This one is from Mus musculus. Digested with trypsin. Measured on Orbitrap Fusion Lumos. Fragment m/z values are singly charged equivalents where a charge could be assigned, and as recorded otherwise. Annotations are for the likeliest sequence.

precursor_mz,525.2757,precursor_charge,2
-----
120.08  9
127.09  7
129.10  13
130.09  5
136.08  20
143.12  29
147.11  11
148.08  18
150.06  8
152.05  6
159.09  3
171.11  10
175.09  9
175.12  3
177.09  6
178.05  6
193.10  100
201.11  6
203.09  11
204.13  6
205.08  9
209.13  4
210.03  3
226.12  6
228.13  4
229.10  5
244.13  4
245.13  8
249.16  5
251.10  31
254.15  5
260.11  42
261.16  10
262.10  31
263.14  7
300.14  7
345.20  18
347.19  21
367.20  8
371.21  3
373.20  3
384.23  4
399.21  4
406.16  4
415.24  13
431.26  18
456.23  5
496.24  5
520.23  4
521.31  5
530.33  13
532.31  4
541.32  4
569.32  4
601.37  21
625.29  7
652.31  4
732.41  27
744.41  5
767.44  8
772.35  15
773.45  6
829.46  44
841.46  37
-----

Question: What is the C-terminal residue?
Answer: The residue is lysine (K).

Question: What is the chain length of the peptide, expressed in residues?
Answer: Length: 9 residues.

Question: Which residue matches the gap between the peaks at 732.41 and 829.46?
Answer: The step is 97.05; proline (P) has residue mass 97.05 and matches it.

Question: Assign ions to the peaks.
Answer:
193.10,a1
829.46,y8
732.41,y7
601.37,y6
136.08,Y immonium
431.26,y4
530.33,y5
129.10,y1-H2O
415.24,y8++
147.11,y1
261.16,y2
300.14,b2-H2O
130.09,y1-NH3
456.23,internal-PMAVG
399.21,internal-PMAV
228.13,internal-AVG
520.23,b4
244.13,y2-NH3
569.32,internal-PMAVGL
384.23,internal-VGLN

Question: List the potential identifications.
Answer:
#1 (cam)-YPMAVGLNK	90%

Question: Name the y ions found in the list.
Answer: y1, y2, y4, y5, y6, y7 and y8.